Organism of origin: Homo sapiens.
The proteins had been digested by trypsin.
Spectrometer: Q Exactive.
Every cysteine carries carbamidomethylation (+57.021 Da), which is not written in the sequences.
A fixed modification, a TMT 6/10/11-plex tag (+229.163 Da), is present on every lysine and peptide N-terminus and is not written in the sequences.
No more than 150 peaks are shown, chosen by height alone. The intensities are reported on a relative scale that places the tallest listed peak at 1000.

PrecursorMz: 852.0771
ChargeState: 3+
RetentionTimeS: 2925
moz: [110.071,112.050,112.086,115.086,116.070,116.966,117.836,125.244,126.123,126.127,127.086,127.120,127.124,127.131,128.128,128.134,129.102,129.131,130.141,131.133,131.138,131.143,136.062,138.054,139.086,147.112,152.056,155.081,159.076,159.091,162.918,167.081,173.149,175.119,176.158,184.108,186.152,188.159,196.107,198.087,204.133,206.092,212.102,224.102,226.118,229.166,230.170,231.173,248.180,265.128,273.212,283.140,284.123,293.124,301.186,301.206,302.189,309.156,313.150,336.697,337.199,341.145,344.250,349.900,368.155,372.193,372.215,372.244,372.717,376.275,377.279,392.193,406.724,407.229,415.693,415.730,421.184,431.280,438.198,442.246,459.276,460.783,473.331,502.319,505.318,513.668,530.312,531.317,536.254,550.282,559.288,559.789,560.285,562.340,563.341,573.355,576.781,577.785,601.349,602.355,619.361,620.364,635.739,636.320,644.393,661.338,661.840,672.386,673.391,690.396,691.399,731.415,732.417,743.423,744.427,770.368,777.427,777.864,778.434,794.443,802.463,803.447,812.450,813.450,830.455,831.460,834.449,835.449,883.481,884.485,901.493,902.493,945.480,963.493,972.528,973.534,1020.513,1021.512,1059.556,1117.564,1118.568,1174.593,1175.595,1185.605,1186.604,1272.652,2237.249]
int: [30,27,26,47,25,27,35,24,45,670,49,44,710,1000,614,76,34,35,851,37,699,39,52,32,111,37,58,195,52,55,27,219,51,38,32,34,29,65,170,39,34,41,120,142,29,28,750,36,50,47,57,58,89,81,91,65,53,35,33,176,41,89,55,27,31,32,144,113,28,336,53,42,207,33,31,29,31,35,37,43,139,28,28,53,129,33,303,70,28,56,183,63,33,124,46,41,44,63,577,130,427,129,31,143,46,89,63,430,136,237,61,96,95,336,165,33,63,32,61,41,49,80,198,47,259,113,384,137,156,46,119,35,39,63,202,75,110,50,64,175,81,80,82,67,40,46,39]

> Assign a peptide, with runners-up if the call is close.
AASAAAASAASGS(+79.97)PGPGEGSAGGEK (confidence 0.95)

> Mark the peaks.
reporter 126.123 | reporter 126.127 | int PG-CO 127.086 | reporter 127.120 | reporter 127.124 | reporter 127.131 | reporter 128.128 | reporter 128.134 | reporter 129.131 | reporter 130.141 | reporter 131.133 | reporter 131.138 | reporter 131.143 | int PG 155.081 | int AS 159.076 | int GPG 212.102 | tag ion 230.170 | tag ion iso1 231.173 | a1 273.212 | int PGE 284.123 | b1 301.206 | int PGPG 309.156 | y5-H2O^2 336.697 | y5-H2O^2 iso1 337.199 | int GPGE 341.145 | a2 344.250 | b2 372.244 | y1 376.275 | y1 iso1 377.279 | a3 431.280 | int PGPGE 438.198 | b3 459.276 | a4 502.319 | y2 505.318 | b4 530.312 | b4 iso1 531.317 | y10-H2O^2 550.282 | y10^2 559.288 | y10^2 iso1 559.789 | y3 562.340 | y3 iso1 563.341 | a5 573.355 | b5 601.349 | b5 iso1 602.355 | y4 619.361 | y4 iso1 620.364 | y12^2 636.320 | a6 644.393 | b6 672.386 | b6 iso1 673.391 | y5 690.396 | y5 iso1 691.399 | b7 743.423 | b7 iso1 744.427 | y6 777.427 | y6 iso1 778.434 | a8 802.463 | b8-H2O 812.450 | b8-H2O iso1 813.450 | b8 830.455 | b8 iso1 831.460 | y7 834.449 | y7 iso1 835.449 | b9-H2O 883.481 | b9-H2O iso1 884.485 | b9 901.493 | b9 iso1 902.493 | y8-H2O 945.480 | y8 963.493 | b10 972.528 | b10 iso1 973.534 | y9 1020.513 | y9 iso1 1021.512 | b11 1059.556 | y10 1117.564 | y10 iso1 1118.568 | y11 1174.593 | y11 iso1 1175.595 | b13-H3PO4 1185.605 | b13-H3PO4 iso1 1186.604

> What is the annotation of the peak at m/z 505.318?
At m/z 505.318 the ion is y2, which denotes the last 2 residues (EK), charge 1+.